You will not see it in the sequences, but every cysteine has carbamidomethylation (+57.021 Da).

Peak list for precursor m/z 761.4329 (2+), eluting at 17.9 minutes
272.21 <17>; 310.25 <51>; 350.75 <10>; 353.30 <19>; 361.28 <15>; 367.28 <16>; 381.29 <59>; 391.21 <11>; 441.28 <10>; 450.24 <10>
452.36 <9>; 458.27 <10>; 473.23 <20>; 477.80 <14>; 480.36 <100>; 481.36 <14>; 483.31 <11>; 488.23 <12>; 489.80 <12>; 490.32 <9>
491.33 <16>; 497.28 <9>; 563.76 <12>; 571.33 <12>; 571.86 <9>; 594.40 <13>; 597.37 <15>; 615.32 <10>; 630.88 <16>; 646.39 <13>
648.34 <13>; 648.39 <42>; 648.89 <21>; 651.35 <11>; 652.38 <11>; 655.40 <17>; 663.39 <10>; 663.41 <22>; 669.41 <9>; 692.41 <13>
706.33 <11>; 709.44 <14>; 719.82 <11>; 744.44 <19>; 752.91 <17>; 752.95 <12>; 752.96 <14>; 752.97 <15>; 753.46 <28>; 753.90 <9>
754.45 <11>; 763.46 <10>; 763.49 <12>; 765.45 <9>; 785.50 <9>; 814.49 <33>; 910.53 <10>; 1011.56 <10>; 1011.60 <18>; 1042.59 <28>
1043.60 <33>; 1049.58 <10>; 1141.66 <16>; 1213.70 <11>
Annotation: b3 (310.25), a4 (353.30), y3 (361.28), b4 (381.29), a5 (452.36), b5 (480.36), b5 M+1 (481.36), y4 (490.32), y11++ (571.33), b6 (594.40), y13++ (663.41), b8 (765.45), y8 (814.49), y9-H2O (910.53), y10 (1042.59), y11 (1141.66)
Potential peptides:
- PVLAVNNGGPLETIK (0.99)
Modified residues: none; Theoretical neutral mass: 1520.8562 Da; Precursor error: -3.3 ppm; Bond coverage: 9 of 14; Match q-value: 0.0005; Protein: Alpha-1,3/1,6-mannosyltransferase ALG2 (ALG2, P43636); Protein positions: 350-364; Residues the ladder does not order: P1-V2, G9-L11, T13-K15

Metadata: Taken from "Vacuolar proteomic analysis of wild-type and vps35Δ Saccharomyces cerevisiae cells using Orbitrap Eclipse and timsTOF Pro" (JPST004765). The sample is from Saccharomyces cerevisiae. Experimental condition: strain: BY4741; material: isolated vacuoles; genotype: vps35 deletion; time: stationary phase. Digest: trypsin. Low-resolution MS/MS; allow 0.5 m/z on fragment masses.